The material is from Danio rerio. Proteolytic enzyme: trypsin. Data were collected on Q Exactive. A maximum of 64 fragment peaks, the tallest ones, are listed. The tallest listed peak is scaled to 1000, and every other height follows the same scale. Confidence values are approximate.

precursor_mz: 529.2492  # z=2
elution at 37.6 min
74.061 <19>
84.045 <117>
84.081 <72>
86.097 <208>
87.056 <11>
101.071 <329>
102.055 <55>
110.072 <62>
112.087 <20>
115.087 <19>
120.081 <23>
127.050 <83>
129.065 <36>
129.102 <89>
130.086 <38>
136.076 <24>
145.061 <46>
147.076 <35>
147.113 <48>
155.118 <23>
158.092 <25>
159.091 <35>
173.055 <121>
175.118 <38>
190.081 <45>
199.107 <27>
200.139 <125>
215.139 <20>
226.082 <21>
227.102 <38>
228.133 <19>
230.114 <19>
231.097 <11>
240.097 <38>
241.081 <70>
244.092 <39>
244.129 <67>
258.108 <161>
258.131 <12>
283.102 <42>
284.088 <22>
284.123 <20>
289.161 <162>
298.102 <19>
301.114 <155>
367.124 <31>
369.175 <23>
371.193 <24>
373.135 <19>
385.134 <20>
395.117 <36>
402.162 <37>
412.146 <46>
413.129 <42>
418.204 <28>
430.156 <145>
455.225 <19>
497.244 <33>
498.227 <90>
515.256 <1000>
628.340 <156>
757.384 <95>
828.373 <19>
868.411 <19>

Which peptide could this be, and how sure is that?
GDQEIPEGGR (prob. 99%)

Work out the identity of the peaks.
84.045 imm. E-H2O; 86.097 imm. L/I; 101.071 imm. Q; 102.055 imm. E; 112.087 imm. R-NH3; 145.061 a2+; 158.092 y1-NH3+; 173.055 b2+; 175.118 y1+; 199.107 int PE-CO; 227.102 int PE; 230.114 int QE-CO; 240.097 int QE-H2O; 244.092 int DQ; 258.108 int QE; 258.131 y5++; 283.102 b3-H2O+; 284.088 b3-NH3+; 284.123 int PEG; 289.161 y3+; 301.114 b3+; 371.193 int QEI; 373.135 int DQE; 402.162 a4+; 412.146 b4-H2O+; 413.129 b4-NH3+; 418.204 y4+; 430.156 b4+; 497.244 y5-H2O+; 498.227 y5-NH3+; 515.256 y5+; 628.340 y6+; 757.384 y7+; 868.411 y8-NH3+

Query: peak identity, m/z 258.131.
m/z 258.131 represents y5++, namely the last 5 residues (PEGGR), charge 2+.

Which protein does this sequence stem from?
Titin isoform X1 (ttn.1, A0AC58GHJ4), residues 6773 to 6782.

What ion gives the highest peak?
The peak at m/z 515.256 is the ion y5+, which here means the last 5 residues (PEGGR), charge 1+.

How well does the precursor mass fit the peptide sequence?
Calculated m/z: 529.2491; error: +0.2 ppm.